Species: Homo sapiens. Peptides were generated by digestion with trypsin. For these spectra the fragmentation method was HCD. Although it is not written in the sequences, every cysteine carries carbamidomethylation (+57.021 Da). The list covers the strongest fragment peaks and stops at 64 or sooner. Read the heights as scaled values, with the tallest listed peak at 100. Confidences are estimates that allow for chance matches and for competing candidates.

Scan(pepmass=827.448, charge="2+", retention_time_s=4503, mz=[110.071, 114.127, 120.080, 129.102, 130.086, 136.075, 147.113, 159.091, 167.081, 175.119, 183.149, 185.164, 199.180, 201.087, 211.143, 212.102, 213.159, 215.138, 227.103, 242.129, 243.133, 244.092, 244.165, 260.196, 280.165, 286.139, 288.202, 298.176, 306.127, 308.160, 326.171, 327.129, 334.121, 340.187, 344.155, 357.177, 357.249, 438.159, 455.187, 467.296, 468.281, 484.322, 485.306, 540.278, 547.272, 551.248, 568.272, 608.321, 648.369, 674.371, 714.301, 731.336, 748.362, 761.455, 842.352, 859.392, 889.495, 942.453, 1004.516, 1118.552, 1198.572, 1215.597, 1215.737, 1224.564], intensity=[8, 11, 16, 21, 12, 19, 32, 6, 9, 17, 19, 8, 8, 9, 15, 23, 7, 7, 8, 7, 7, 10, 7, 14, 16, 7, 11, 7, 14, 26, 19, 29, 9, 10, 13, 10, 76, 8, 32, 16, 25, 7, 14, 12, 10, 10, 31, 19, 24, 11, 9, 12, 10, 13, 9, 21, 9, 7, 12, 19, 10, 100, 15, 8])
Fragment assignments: [(357.249, "y3"), (147.113, "y1"), (455.187, "internal PNDQ"), (568.272, "internal PNDQL"), (327.129, "internal PND"), (308.160, "b3-H2O"), (468.281, "y4-NH3"), (648.369, "y5"), (129.102, "y1-H2O"), (326.171, "b3"), (136.075, "immonium Y"), (608.321, "y10^2"), (467.296, "y4-H2O"), (485.306, "y4"), (260.196, "y2"), (761.455, "y6"), (130.086, "y1-NH3"), (731.336, "internal PNDQLY"), (357.177, "internal DQL"), (298.176, "a3")]
Call: (-17.03)-QTLLPNDQLYQPLK (firm, 99%)
PTMs: cyclisation to pyroglutamate on the N-terminus; Molecular formula: C76H120N18O23; Calculated mass: 1652.8774 Da; Backbone bonds with an ion: 8 of 13; Source protein: T-cell surface glycoprotein CD3 gamma chain (CD3G, P09693); Position in protein: 151-164; Order not shown by the fragments: Q1-L3, P5-Q8